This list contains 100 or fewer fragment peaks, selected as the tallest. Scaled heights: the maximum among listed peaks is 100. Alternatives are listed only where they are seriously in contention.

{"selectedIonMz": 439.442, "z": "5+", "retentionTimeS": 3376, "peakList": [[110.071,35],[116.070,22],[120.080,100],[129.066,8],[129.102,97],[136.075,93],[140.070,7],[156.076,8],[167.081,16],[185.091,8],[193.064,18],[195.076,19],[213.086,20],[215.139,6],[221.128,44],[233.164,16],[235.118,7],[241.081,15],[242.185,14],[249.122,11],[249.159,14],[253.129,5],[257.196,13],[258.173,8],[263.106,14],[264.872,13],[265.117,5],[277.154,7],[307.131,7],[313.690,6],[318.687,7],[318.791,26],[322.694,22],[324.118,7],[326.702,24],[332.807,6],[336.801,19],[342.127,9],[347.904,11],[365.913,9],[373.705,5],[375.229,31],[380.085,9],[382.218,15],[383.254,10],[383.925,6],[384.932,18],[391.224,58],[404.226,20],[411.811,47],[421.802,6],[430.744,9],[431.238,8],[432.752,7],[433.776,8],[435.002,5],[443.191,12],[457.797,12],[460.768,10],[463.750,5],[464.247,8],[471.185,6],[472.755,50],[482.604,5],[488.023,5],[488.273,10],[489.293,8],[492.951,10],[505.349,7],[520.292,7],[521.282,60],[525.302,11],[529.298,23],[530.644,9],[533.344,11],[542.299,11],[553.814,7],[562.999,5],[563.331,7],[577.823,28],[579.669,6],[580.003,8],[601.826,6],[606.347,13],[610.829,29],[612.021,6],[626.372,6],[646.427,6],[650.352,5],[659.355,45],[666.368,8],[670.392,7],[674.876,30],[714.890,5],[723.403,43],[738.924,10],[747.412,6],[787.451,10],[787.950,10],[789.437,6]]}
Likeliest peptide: EETFLKKYLYEIARRHP 99%
Modified residues: none
Formula: C102H157N27O27
Theoretical neutral mass: 2192.1742 Da
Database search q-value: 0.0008
Species: Homo sapiens
Order taken from the database: E1-T3, Y10-E11, A13-R15
Peak annotations:
- 116.07: y1
- 253.13: y2
- 318.69: y5++
- 375.23: y6++
- 521.28: y8++
- 577.82: y9++
- 659.36: y10++
- 723.40: y11++
- 482.60: y11+++
- 787.45: y12++
- 525.30: y12+++
- 563.00: y13+++
- 612.02: y14+++
- 235.12: y2-H2O
- 430.74: y7-H2O++
- 431.24: y7-NH3++
- 650.35: y10-H2O++
- 714.89: y11-NH3++
- 241.08: b2-H2O
- 342.13: b3-H2O
- 533.34: int(LKKY)
- 110.07: Imm-H
- 120.08: Imm-F
- 136.08: Imm-Y
- 563.33: y13+++ isotope
- 787.95: y12++ isotope

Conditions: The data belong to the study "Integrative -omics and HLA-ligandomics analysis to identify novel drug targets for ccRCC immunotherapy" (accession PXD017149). The origin of the sample is Homo sapiens. Sample details: material: tumor tissue; clinical group: clear cell renal cell carcinoma; extract: HLA class II peptides (Tü39 and L243 immunoprecipitation). No protease was used to prepare these peptides. MS2 spectra: HCD, acquired on LTQ Orbitrap.